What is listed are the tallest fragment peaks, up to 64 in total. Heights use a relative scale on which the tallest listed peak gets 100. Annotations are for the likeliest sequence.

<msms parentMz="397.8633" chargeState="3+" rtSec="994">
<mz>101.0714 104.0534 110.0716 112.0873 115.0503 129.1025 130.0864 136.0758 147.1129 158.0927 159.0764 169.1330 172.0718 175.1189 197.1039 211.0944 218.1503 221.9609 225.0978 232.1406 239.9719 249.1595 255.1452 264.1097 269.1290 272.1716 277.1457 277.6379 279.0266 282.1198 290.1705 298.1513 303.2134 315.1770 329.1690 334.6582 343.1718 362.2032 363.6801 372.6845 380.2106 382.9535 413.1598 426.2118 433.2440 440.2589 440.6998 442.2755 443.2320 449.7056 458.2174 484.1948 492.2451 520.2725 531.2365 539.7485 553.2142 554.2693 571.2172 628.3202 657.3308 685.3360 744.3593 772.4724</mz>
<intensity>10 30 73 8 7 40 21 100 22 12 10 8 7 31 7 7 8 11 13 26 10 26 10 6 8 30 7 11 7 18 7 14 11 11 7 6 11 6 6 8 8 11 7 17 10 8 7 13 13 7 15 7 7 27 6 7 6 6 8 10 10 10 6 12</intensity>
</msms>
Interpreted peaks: 147.1129 = y1; 218.1503 = y2; 362.2032 = y4; 433.2440 = y5; 520.2725 = y6; 657.3308 = y7; 329.1690 = y7²⁺; 744.3593 = y8; 372.6845 = y8²⁺; 458.2174 = y10²⁺; 539.7485 = y11²⁺; 129.1025 = y1-H2O; 130.0864 = y1-NH3; 363.6801 = y8-H2O²⁺; 449.7056 = y10-NH3²⁺; 531.2365 = y11-NH3²⁺; 249.1595 = a2; 159.0764 = internal SA; 172.0718 = internal GN; 197.1039 = internal SH-CO; 225.0978 = internal SH; 110.0716 = immonium H; 136.0758 = immonium Y
Ranking:
- LYGNSHSAGSAK - 99%
Mods: none | Formula: C50H78N16O18 | Calculated monoisotopic mass: 1190.5680 Da | Bonds covered: 9 of 11 | Peptide ends: one end was not made by the enzyme | Order taken from the database: G3-N4, G9-S10

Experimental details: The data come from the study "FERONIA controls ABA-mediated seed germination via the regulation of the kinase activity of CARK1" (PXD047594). The sample material stems from Arabidopsis thaliana. Experimental condition: material: immunoprecipitated protein; extract: immunoprecipitation, tryptic digest. Protease used: trypsin. Fragmentation was carried out by HCD, with Q Exactive HF as the instrument.